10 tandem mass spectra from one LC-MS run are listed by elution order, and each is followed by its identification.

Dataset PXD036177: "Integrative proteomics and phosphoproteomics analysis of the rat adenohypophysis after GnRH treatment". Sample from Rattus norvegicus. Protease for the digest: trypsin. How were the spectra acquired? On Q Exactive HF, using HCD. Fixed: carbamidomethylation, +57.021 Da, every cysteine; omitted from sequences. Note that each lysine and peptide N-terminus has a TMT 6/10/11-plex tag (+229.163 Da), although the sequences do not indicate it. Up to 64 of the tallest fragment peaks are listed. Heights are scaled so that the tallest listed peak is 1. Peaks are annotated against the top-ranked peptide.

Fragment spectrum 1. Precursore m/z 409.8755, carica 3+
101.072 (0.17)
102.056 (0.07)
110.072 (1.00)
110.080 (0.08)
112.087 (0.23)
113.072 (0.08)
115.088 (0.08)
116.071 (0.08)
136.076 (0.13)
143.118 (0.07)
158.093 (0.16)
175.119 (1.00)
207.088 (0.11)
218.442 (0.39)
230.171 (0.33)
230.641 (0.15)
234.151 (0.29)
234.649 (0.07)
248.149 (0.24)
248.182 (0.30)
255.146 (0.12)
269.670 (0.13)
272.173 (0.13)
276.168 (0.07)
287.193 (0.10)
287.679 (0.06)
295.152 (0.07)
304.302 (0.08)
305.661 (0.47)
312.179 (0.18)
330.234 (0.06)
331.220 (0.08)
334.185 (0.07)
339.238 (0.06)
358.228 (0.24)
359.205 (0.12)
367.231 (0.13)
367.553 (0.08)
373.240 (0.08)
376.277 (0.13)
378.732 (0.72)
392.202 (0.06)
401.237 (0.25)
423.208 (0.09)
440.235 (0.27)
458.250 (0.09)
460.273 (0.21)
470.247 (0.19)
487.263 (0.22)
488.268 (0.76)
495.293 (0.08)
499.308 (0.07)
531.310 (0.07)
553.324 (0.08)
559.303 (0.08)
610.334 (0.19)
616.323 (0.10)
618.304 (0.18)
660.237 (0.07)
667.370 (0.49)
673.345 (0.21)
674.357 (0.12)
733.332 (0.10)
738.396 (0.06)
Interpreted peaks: {"y1": 175.119, "y2": 272.173, "y3": 359.205, "y4": 487.263, "y5": 618.304, "y6": 733.332, "b1": 358.228, "b2": 495.293, "b2²⁺": 248.149, "b3²⁺": 305.661, "y1-NH3": 158.093, "y2-NH3": 255.146, "a1": 330.234, "imm. Q": 101.072, "imm. H": 110.072, "imm. R-NH3": 112.087, "tag ion": 230.171}
Proposed peptide: QHDMQSPR
Chance of being right: 0.99
Mods: only the fixed ones
Chemical formula: C47[13C]4H83N16[15N]O16S
Protein match: Kelch-like family member 26 (Klhl26, A0ABK0LIM8)

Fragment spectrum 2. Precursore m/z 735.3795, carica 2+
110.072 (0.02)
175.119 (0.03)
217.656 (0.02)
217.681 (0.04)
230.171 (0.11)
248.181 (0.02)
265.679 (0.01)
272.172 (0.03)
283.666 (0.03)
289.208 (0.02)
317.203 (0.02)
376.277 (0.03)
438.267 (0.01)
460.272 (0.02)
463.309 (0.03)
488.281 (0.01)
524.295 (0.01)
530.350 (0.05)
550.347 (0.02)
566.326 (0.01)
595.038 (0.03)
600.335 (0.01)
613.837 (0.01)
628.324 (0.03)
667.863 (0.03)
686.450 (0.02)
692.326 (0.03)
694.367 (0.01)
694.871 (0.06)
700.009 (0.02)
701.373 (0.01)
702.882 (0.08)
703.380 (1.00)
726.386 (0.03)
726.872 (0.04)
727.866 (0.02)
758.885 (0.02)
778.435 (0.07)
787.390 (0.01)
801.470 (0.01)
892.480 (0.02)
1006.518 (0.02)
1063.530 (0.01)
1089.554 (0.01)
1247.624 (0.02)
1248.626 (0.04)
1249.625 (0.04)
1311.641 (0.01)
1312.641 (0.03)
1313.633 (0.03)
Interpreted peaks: {"y1": 376.277, "y2": 463.309, "y3": 550.347, "y5": 778.435, "y6": 892.480, "y7": 1006.518, "b1": 317.203, "b4": 692.326, "y8-CH4SO": 1089.554, "b4-CH4SO": 628.324, "a1": 289.208, "parent-CH4SO²⁺": 703.380, "parent-NH3²⁺": 726.872, "tag ion": 230.171}
Proposed peptide: SM[+15.9949]NNPMSSK
Chance of being right: 0.90
Mods: oxidation on M2
Chemical formula: C54[13C]8H106N14[15N]2O20S2
Protein match: von Willebrand factor A domain-containing protein 5A (Vwa5al1, D4A1U8)

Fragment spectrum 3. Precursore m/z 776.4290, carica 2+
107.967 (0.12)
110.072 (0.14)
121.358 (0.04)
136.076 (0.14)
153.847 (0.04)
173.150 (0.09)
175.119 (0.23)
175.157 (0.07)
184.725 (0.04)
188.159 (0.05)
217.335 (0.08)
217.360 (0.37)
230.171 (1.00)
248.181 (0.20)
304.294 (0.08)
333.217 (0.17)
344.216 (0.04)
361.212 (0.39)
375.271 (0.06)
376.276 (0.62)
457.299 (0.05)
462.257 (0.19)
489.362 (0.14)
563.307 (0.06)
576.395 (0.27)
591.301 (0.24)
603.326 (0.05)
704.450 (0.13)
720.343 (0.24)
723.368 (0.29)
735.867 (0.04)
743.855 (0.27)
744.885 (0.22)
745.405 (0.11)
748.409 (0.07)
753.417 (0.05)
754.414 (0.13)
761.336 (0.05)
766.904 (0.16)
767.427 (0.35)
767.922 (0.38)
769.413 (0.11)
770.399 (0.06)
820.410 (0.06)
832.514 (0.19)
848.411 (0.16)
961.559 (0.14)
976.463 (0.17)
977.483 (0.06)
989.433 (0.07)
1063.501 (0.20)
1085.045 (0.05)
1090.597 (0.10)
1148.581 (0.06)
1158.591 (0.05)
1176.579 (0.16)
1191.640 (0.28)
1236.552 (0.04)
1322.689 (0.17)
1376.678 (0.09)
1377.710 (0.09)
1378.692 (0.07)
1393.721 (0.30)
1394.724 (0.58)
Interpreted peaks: {"y1": 376.276, "y2": 489.362, "y3": 576.395, "y4": 704.450, "y5": 832.514, "y6": 961.559, "y7": 1090.597, "y8": 1191.640, "b1": 361.212, "b2": 462.257, "b3": 591.301, "b4": 720.343, "b5": 848.411, "b6": 976.463, "b7": 1063.501, "b8": 1176.579, "y4-NH3²⁺": 344.216, "a1": 333.217, "a3": 563.307, "a5": 820.410, "a8": 1148.581, "parent-H2O²⁺": 767.427, "parent-NH3²⁺": 767.922, "tag ion": 230.171}
Proposed peptide: MTEEQQSLK
Chance of being right: 0.99
Mods: only the fixed ones
Chemical formula: C60[13C]8H116N14[15N]2O22S
Protein match: Intraflagellar transport 74 homolog (Chlamydomonas) (Ift74, F7FIM8)

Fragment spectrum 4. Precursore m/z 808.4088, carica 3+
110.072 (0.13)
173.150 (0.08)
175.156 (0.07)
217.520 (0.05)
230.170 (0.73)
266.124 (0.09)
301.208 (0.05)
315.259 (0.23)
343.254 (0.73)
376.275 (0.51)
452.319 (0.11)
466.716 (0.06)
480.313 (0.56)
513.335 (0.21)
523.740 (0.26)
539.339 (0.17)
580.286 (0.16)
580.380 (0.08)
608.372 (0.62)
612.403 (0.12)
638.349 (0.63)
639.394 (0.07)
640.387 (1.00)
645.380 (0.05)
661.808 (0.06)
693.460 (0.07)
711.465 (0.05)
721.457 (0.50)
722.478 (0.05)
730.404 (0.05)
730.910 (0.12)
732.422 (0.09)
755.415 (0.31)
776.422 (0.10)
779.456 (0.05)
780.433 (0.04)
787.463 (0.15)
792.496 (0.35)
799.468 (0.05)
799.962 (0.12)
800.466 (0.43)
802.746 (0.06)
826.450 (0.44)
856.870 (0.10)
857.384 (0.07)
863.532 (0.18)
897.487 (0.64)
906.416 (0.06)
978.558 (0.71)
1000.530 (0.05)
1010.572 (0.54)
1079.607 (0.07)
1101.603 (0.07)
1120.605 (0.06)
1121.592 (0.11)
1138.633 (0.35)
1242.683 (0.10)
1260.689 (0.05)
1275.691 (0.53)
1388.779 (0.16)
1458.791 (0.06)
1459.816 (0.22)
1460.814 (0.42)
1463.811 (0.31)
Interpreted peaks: {"y1": 376.275, "y2": 513.335, "y3": 612.403, "y4": 711.465, "y6": 1000.530, "y7": 1101.603, "b1": 301.208, "b6²⁺": 466.716, "b7²⁺": 523.740, "b8²⁺": 580.286, "b9²⁺": 661.808, "b12²⁺": 856.870, "b13²⁺": 906.416, "y4-H2O": 693.460, "parent-NH3³⁺": 802.746, "imm. H": 110.072, "tag ion": 230.170}
Proposed peptide: ADYESHNLYTCEVVHK
Chance of being right: 0.90
Mods: only the fixed ones
Chemical formula: C101[13C]8H165N25[15N]2O33S

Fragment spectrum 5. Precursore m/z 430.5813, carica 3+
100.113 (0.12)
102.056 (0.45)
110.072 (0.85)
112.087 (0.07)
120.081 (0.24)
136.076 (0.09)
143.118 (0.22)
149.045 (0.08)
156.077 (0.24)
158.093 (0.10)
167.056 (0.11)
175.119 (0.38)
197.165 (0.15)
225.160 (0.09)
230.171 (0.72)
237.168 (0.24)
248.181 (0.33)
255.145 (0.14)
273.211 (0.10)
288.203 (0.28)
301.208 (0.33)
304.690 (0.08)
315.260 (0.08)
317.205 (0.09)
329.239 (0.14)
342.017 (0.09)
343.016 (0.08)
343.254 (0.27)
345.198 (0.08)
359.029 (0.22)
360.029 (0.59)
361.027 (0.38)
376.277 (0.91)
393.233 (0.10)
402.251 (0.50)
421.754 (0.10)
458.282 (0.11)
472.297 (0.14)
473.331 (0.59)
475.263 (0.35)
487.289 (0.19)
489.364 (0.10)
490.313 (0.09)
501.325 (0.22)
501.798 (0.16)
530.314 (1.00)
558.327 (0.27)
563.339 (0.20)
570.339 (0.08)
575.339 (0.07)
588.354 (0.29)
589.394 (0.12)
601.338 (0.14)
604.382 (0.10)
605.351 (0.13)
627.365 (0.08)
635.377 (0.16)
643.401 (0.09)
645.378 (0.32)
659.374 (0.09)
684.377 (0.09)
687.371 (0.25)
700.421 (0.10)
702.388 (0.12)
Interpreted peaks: {"y1": 175.119, "y4": 475.263, "y6²⁺": 345.198, "b1": 343.254, "b2": 472.297, "b3": 601.338, "b4": 702.388, "y1-NH3": 158.093, "y5-H2O": 570.339, "b4-H2O": 684.377, "a1": 315.260, "imm. E": 102.056, "imm. R-NH3": 112.087, "tag ion": 230.171}
Proposed peptide: IEETITQAR
Chance of being right: 0.90
Mods: only the fixed ones
Chemical formula: C52[13C]4H97N14[15N]O19
Protein match: Voltage-dependent calcium channel subunit alpha-2/delta-1 (Cacna2d1, P54290)

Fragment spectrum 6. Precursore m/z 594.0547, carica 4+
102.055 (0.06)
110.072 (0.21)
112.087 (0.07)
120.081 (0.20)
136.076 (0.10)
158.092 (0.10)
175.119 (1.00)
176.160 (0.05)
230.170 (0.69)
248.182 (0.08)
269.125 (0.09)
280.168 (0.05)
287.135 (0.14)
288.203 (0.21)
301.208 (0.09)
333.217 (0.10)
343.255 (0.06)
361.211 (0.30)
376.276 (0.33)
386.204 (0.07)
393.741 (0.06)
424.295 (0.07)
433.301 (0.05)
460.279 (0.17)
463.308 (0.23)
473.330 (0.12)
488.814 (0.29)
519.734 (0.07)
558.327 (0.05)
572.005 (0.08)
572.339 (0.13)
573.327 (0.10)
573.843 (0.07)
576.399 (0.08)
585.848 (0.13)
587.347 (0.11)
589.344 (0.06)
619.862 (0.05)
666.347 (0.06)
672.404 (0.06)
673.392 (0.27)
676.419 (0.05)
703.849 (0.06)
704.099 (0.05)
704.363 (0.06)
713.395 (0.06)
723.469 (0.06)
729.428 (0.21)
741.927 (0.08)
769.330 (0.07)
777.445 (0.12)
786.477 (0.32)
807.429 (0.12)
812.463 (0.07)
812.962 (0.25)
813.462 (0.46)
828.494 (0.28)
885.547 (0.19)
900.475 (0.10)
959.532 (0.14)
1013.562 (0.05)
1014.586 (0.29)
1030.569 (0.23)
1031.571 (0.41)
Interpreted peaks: {"y1": 376.276, "y2": 463.308, "y3": 576.399, "y4": 723.469, "b5": 666.347, "b8²⁺": 519.734, "b13²⁺": 769.330, "imm. E": 102.055, "imm. H": 110.072, "imm. F": 120.081, "tag ion": 230.170}
Proposed peptide: GHAGNPCDPTDEGIFISK
Chance of being right: 0.90
Mods: only the fixed ones
Chemical formula: C97[13C]8H163N25[15N]2O33S
Protein match: Scribble planar cell polarity protein (Scrib, A0ABK0LKA1)

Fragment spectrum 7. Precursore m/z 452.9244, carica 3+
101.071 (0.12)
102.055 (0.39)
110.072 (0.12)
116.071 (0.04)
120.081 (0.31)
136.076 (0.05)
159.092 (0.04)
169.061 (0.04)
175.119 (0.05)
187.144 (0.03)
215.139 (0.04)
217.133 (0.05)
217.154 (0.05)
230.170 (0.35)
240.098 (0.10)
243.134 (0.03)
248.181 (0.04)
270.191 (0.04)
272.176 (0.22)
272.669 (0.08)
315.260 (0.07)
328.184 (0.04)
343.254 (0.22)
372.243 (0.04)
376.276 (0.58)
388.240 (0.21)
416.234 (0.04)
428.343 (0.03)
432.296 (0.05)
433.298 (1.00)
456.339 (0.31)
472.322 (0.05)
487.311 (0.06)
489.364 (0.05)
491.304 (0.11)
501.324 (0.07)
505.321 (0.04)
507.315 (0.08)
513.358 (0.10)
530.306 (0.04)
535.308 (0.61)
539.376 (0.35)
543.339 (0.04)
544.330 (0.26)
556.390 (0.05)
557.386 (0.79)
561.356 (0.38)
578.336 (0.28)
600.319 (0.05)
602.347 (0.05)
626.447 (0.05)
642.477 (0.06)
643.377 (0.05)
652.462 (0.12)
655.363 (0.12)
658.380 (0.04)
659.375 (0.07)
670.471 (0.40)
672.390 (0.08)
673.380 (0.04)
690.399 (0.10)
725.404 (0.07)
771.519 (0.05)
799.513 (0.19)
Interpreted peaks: {"y1": 376.276, "y2": 491.304, "y3": 578.336, "y4": 725.404, "b2": 388.240, "b3": 535.308, "a3": 507.315, "imm. F": 120.081, "tag ion": 230.170}
Proposed peptide: SAFPFSDK
Chance of being right: 0.99
Mods: only the fixed ones
Chemical formula: C58[13C]8H99N11[15N]2O17

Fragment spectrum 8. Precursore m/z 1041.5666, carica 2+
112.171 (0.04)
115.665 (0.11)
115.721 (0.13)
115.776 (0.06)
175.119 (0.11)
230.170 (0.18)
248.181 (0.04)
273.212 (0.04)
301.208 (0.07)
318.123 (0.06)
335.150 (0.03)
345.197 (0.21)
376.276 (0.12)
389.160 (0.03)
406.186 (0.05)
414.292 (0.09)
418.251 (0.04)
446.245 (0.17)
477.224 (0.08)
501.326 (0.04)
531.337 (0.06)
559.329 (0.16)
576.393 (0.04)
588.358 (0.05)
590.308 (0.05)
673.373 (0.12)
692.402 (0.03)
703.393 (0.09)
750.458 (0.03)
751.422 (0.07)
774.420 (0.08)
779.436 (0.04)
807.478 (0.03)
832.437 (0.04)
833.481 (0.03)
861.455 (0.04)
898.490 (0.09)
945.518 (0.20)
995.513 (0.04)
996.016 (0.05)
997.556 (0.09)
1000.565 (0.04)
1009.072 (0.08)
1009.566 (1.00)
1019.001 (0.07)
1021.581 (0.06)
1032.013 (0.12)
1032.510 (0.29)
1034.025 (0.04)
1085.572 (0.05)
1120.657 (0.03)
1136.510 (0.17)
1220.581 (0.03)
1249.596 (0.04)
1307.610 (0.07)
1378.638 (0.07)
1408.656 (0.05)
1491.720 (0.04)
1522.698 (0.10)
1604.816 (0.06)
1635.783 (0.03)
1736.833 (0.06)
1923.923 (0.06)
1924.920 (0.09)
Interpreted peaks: {"y1": 376.276, "y3": 576.393, "y5": 750.458, "y8": 1085.572, "b1": 301.208, "b2": 414.292, "b3": 501.326, "b4": 588.358, "b5": 751.422, "b6": 898.490, "b7": 997.556, "y8-CH4SO": 1021.581, "a1": 273.212, "parent-CH4SO²⁺": 1009.566, "tag ion": 230.170}
Proposed peptide: AISSYFVSTM[+15.9949]SSSIK
Chance of being right: 0.90
Mods: oxidation on M10
Chemical formula: C87[13C]8H154N18[15N]2O29S
Protein match: Core histone macro-H2A.1 (Macroh2a1, Q02874)
Another precursor seems to contribute: DTINTSCDIELLAACR, charge 2, m/z 1041.02; its peaks: y1 175.119, y2 335.150, y3 406.186, b2 446.245, y4 477.224, b3 559.329, y5 590.308, b4 673.373, y6 703.393, b5 774.420, y7 832.437, b6 861.455, y8 945.518, b8 1136.510, y10 1220.581, b9 1249.596, y11 1307.610, b10 1378.638, y12 1408.656, b11 1491.720, y13 1522.698, b12 1604.816, y14 1635.783, y15 1736.833

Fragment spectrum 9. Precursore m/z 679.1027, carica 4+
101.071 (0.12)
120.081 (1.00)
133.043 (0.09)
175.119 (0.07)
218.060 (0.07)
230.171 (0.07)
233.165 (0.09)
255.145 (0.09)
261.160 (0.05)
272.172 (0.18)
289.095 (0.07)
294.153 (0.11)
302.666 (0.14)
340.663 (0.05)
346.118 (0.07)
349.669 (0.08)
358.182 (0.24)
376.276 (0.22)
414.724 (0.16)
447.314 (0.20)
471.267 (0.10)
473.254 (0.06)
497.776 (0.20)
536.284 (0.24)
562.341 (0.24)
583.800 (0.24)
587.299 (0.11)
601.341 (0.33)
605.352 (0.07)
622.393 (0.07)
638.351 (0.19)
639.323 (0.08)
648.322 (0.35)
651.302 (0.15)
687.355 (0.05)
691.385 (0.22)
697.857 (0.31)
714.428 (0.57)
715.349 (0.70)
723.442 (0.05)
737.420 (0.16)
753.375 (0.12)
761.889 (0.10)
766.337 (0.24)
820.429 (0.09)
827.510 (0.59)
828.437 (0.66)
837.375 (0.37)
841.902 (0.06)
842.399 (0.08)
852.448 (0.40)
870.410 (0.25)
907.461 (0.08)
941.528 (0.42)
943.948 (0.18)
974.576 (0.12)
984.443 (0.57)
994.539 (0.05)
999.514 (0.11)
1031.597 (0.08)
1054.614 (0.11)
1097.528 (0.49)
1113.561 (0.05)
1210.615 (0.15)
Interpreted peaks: {"y1": 175.119, "y2": 272.172, "y9": 994.539, "y9²⁺": 497.776, "y11²⁺": 583.800, "y12²⁺": 648.322, "y13²⁺": 697.857, "y14²⁺": 761.889, "y15²⁺": 841.902, "y16²⁺": 870.410, "y17²⁺": 943.948, "b3": 601.341, "b4": 714.428, "b5": 827.510, "b6": 974.576, "b7": 1031.597, "y2-NH3": 255.145, "y5-NH3": 605.352, "y12-H2O²⁺": 639.323, "y14-NH3²⁺": 753.375, "int(GCQ)": 346.118, "imm. Q": 101.071, "imm. F": 120.081, "imm. C(cam)": 133.043, "tag ion": 230.171, "y15²⁺+i": 842.399}
Proposed peptide: ELELLFGCQVEGDAAETPPRPR
Chance of being right: 0.99
Mods: only the fixed ones
Chemical formula: C115[13C]4H190N31[15N]O38S
Protein match: Dual specificity mitogen-activated protein kinase kinase 1 (Map2k1, Q01986)
Another precursor seems to contribute: NENQLIIFADDTYPR, charge 3, m/z 680.02; its peaks: b2 473.254, y4 536.284, b3 587.299, y6 766.337, y7 837.375, b6 941.528, y8 984.443, b7 1054.614, y9 1097.528, y10 1210.615

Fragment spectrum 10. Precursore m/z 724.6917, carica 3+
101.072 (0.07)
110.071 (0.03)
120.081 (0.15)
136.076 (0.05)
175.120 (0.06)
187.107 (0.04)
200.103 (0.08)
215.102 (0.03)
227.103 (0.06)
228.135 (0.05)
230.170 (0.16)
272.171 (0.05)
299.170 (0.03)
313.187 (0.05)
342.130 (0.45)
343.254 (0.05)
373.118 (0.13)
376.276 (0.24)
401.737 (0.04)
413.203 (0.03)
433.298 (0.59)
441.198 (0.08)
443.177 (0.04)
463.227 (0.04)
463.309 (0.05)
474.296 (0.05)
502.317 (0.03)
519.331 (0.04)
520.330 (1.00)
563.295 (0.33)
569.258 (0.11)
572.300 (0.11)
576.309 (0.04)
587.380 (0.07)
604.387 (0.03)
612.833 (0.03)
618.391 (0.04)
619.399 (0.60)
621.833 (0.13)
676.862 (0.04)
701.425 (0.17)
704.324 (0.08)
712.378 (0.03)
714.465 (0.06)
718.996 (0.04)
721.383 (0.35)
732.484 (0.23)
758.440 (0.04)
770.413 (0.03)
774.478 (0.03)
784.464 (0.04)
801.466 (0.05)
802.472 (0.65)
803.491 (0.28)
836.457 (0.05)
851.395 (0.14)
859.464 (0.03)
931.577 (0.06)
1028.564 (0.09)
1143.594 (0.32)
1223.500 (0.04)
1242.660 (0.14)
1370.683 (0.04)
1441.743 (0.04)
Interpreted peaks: {"y1": 175.120, "y4": 463.227, "y5": 576.309, "y7": 836.457, "b4": 704.324, "b5": 851.395, "b8": 1223.500, "imm. F": 120.081, "tag ion": 230.170}
Proposed peptide: EDETFPCDLIFLSSNR
Chance of being right: 0.90
Mods: only the fixed ones
Chemical formula: C92[13C]4H147N22[15N]O32S